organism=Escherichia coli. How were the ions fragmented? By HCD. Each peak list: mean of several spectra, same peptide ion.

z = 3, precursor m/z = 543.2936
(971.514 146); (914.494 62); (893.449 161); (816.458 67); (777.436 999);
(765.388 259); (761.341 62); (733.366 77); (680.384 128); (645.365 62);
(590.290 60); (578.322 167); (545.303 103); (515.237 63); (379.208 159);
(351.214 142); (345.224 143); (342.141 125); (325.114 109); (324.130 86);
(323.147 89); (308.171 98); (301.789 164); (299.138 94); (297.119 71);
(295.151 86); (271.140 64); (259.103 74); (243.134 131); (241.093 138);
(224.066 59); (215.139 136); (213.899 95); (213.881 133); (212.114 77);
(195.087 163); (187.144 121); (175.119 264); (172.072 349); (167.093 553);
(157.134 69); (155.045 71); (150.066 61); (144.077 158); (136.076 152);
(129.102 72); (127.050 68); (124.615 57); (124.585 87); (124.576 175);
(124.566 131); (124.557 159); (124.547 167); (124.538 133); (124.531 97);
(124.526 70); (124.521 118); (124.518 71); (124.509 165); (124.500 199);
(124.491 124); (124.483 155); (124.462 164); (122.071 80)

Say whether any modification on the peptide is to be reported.
No reportable modification.

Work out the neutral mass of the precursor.
1626.859 Da, where the mass equals 3 times (m/z − 1.00728).

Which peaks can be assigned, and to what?
144.077  a2
155.045  b2-NH3
172.072  b2
175.119  y1
241.093  b3-H2O
259.103  b3
308.171  internal IGH
342.141  b4-H2O
379.208  internal AIGH
578.322  y11^2+
680.384  y6
777.436  y7
914.494  y8
971.514  y9

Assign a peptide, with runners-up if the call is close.
NGSTIAIGHPHPATVR
Est. probability: 99%
Also possible: nothing close

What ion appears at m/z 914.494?
m/z 914.494 is assigned as y8, that is, the last 8 residues (HPHPATVR), charge 1+.

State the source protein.
Uncharacterized protein YibQ (yibQ, P37691), residues 201 to 216.

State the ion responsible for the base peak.
The ion y7 gives the peak at m/z 777.436; it corresponds to the last 7 residues (PHPATVR), charge 1+.